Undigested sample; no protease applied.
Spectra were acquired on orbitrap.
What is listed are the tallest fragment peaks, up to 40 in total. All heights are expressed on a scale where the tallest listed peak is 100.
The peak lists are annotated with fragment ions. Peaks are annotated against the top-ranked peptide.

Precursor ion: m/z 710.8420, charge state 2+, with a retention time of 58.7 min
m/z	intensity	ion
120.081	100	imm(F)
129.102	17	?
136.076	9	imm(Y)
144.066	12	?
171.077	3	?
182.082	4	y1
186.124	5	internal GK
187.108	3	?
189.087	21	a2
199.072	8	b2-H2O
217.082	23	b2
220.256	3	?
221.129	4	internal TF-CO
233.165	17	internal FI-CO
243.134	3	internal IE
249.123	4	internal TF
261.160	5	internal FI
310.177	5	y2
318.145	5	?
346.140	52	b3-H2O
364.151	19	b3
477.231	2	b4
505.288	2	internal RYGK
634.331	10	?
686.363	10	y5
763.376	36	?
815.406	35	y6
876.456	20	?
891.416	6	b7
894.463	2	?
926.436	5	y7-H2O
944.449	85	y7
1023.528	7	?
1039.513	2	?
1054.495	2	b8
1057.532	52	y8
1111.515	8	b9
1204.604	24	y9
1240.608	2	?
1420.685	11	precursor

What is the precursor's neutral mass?
In daltons, 1419.669, from (m/z − 1.00728) × 2.

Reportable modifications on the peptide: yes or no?
No reportable modification.

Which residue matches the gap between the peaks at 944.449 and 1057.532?
Gap: 113.083 | Match: leucine or isoleucine (L/I) | Residue mass: 113.084

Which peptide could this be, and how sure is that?
DTFIEERYGKY (confidence 0.99)

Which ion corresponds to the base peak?
That peak, m/z 120.081, is imm(F): the immonium ion of phenylalanine.

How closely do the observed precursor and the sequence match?
Calculated m/z 710.8408 implies an error of +1.7 ppm.